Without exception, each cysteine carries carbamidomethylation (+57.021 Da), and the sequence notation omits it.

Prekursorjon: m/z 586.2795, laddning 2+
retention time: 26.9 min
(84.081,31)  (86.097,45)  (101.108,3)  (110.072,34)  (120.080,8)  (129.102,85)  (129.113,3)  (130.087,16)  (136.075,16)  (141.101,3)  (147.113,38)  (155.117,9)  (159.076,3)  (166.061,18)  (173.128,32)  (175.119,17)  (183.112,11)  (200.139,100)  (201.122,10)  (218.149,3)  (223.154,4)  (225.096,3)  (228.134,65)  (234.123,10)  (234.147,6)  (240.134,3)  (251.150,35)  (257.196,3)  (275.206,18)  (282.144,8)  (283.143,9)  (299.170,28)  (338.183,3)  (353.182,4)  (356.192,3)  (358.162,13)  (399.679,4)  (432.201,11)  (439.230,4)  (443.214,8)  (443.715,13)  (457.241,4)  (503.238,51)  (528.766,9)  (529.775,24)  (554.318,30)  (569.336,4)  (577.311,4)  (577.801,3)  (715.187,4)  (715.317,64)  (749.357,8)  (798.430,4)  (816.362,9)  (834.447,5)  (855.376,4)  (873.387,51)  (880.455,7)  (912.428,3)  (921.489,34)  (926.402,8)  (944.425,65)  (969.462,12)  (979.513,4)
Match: NLAGTPDAPCR
Estimated confidence: almost certain
Theoretical neutral mass: 1170.5452 Da | Error: -0.6 ppm | Share of listed intensity explained: 48% | Protein match: Transmembrane 9 superfamily member (100120759, A0A7M7GEB5) | Residues: 418-428 | Protein's organism: Nasonia vitripennis | Observed mass: 1170.544 Da | Order taken from the database: N1-L2, P6-D7, P9-C10
Assignments: imm. L/I 86.097 | imm. R 129.113 | internal-GT 159.076 | y1 175.119 | a2 200.139 | b2 228.134 | b3-17 282.144 | b3 299.170 | b4-18 338.183 | b4 356.192 | y6^2+ 358.162 | y7-18^2+ 399.679 | y3 432.201 | b5-18 439.230 | b5 457.241 | y4 503.238 | y6 715.317 | y7 816.362 | y8-18 855.376 | y8 873.387 | y9 944.425

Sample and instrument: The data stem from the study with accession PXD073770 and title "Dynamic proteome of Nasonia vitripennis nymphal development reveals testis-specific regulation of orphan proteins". The sample was sourced from Nasonia vitripennis. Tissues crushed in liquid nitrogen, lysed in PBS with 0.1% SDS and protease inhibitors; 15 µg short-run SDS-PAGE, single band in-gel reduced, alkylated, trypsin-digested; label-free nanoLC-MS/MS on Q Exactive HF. Protease: trypsin. MS used: Q Exactive HF.